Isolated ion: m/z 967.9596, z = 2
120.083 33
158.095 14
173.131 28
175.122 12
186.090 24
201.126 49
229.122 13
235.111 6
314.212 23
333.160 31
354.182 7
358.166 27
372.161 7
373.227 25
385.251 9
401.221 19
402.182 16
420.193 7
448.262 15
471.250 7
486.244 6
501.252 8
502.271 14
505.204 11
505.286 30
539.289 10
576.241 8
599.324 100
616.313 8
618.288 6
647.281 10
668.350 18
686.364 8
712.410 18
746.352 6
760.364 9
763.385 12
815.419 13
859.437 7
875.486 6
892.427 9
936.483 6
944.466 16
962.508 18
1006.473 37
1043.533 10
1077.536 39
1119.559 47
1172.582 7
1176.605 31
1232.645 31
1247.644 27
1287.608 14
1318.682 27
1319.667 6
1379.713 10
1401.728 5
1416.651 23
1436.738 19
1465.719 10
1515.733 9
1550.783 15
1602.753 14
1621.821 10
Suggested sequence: NAFSVEDEVEFYGPGFK [99%]
PTMs: none
Theoretical neutral mass: 1933.8734 Da
Error: +16.1 ppm
Explained intensity: 27%
Cleavages seen: 12 of 16
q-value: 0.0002
Source protein: Collagenase-like protease (yrrO, A0A1D2LTC6)
Position in protein: 350-366
Neutral mass: 1933.905 Da
Stretches of unproven order: N1-A2, P14-K17
Fragment annotation:
448.26,y4
505.29,y5
668.35,y6
815.42,y7
944.47,y8
1043.53,y9
1172.58,y10
1287.61,y11
1416.65,y12
1515.73,y13
1602.75,y14
186.09,b2
333.16,b3
420.19,b4
402.18,b4-H2O
501.25,b5-H2O
158.10,a2
120.08,imm F
Likely also present: IDELM(+15.99)AAVDSYIPTPER, 2+, precursor 968.48. Ions: y1 175.12, b2 229.12, b3 358.17, y3 401.22, b4 471.25, y4 502.27, y5 599.32, b5 618.29, y6 712.41, b7 760.36, b8 859.44, y8 962.51, y9 1077.54, y10 1176.61, y11 1247.64, y12 1318.68, y13 1465.72

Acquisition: Digestion: trypsin. Mass spectrometer: Q Exactive HF-X. Fragmentation method: HCD.